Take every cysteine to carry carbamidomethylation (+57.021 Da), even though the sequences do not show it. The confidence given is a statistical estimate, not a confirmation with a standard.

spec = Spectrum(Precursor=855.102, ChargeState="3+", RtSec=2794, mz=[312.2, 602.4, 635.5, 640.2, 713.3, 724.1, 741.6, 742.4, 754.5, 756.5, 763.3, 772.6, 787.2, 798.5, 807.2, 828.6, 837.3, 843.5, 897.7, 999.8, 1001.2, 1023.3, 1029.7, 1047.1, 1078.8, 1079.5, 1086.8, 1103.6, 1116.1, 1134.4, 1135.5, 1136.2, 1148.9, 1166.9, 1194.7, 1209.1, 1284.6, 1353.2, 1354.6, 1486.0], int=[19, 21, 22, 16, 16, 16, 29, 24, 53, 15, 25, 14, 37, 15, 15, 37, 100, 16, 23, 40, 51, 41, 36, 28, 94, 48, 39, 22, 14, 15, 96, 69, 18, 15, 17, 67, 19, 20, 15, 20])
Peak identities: 1001.2 is b18++, 1029.7 is b19++ +G, 1078.8 is b20++ +V, 1135.5 is b21++ +I, 1209.1 is b22++ +F, 798.5 is b15-H2O++, 763.3 is b14-H2O++ or b14-NH3++
Best hit: TKAEM(ox)PAEAIEIIEAEEEGVIFK 90%
Modifications: oxidation on M5
Molecular formula: C113H183N25O40S
Explained intensity: 30%
Cleavages seen: 5 of 22
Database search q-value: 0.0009
Measured neutral mass: 2562.284 Da
Stretches of unproven order: T1-E18

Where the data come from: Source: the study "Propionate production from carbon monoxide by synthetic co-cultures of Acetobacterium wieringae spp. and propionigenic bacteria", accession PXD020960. The study covers Acetobacterium wieringae and Anaerotignum neopropionicum DSM 3847. For digestion, trypsin was used. These are CID spectra acquired on LTQ Orbitrap. Low-resolution MS/MS; allow 0.5 m/z on fragment masses.